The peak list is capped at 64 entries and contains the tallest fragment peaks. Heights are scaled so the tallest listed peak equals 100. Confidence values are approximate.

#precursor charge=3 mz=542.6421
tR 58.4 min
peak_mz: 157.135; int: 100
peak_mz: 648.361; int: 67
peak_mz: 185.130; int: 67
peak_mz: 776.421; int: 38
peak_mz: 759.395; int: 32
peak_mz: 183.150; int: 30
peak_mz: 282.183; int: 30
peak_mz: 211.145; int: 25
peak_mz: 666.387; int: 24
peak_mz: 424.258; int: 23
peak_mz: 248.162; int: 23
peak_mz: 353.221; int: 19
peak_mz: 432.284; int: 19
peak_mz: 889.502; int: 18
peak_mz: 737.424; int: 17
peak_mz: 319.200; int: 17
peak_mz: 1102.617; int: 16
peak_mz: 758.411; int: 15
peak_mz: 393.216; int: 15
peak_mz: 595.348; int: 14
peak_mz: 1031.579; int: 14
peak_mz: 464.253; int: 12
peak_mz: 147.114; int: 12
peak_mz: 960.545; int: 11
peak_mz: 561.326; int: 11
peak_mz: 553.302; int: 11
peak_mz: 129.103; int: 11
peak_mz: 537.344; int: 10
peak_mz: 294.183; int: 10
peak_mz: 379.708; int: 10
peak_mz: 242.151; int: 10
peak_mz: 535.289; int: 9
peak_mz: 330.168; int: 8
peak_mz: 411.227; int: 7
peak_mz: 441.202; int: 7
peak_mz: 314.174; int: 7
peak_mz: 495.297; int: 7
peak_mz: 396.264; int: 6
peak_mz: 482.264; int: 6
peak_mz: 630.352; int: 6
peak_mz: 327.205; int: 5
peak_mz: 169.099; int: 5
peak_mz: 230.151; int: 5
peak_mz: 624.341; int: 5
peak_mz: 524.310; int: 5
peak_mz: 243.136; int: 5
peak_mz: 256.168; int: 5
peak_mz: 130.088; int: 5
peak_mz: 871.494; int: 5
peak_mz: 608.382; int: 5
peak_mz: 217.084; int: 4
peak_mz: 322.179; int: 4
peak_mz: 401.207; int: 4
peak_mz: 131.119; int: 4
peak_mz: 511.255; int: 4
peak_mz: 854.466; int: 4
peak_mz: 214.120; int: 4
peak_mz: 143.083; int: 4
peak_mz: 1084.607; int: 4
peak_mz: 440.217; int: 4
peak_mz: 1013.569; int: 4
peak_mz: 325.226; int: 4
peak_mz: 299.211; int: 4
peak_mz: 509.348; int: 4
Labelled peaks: 147.114 y1, 248.162 y2, 319.200 y3, 432.284 y4, 561.326 y5, 648.361 y6, 776.421 y7, 889.502 y8, 960.545 y9, 1031.579 y10, 1102.617 y11, 185.130 b2, 314.174 b3, 411.227 b4, 524.310 b5, 595.348 b6, 666.387 b7, 737.424 b8, 129.103 y1-H2O, 130.088 y1-NH3, 230.151 y2-H2O, 630.352 y6-H2O, 758.411 y7-H2O, 759.395 y7-NH3, 379.708 y7-H2O(2+), 871.494 y8-H2O, 1013.569 y10-H2O, 1084.607 y11-H2O, 393.216 b4-H2O, 157.135 a2, 143.083 int AA, 183.150 int PL-CO, 211.145 int PL, 214.120 int AAA, 217.084 int SE, 242.151 int LQ, 243.136 int LE, 256.168 int LAA, 282.183 int PLA, 327.205 int LAAA, 330.168 int SEL, 353.221 int PLAA, 401.207 int SELA, 424.258 int PLAAA, 537.344 int PLAAAL
Match: ALEPLAAALQSELATK - 99%
Mods: none
Elemental formula: C72H124N18O24
Bonds covered: 14 of 15
From protein: Enhancer of mRNA-decapping protein 4 isoform X1 (LOC113501101, A0A7E5WB31)
Organism: Trichoplusia ni
Observed mass: 1624.904 Da
Stretches of unproven order: A1-L2

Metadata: The material is from Trichoplusia ni. Sample details: strain: High Five cells; material: purified recombinant human UBR4/KCMF1/CALM1 complex with copurified insect proteins; extract: HisTrap affinity and size-exclusion purification. The enzyme used for digestion was trypsin. Run on Orbitrap Exploris 480, fragmented with HCD.